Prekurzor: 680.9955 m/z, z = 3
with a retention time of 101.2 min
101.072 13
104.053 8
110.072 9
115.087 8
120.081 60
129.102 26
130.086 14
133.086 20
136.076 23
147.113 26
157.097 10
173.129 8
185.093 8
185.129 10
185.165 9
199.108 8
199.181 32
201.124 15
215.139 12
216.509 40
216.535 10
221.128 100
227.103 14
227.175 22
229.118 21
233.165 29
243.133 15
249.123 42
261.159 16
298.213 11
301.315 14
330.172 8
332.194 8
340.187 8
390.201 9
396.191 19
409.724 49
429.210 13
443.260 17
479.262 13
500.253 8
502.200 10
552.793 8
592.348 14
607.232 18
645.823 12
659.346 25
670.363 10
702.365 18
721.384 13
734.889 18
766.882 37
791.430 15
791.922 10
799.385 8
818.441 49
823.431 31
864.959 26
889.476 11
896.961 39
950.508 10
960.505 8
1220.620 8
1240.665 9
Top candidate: LDTFCGSPPYAAPELFQGK (confident, 99%)
Monoisotopic mass: 2039.9663 Da
Precursor mass error: -0.8 ppm
Explained intensity: 36%
Bonds covered: 11 of 18
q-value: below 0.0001
Precursor neutral mass: 2039.965 Da
Order not shown by the fragments: L1-D2, T3-S7, P9-Y10, Q17-G18
What each peak is: 147.113: y1; 332.194: y3; 479.262: y4; 592.348: y5; 721.384: y6; 818.441: y7; 409.724: y7^2; 889.476: y8; 960.505: y9; 1220.620: y11; 659.346: y12^2; 229.118: b2; 129.102: y1-H2O; 130.086: y1-NH3; 201.124: a2; 340.187: internal-PEL; 390.201: internal-ELF; 429.210: internal-PPYA; 500.253: internal-PPYAA; 101.072: imm. Q; 120.081: imm. F; 136.076: imm. Y

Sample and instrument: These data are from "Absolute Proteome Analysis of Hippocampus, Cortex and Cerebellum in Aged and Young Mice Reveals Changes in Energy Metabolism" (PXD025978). The biological source of the sample is Mus musculus. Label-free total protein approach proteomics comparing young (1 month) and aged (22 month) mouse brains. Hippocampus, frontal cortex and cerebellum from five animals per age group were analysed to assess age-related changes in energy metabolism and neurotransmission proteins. Recorded for this sample: strain: C57BL/10J; extract: SDS lysate, MED FASP LysC and trypsin digest. The digest was prepared with trypsin. Mass spectrometer: Q Exactive HF. Fragmentation method: HCD.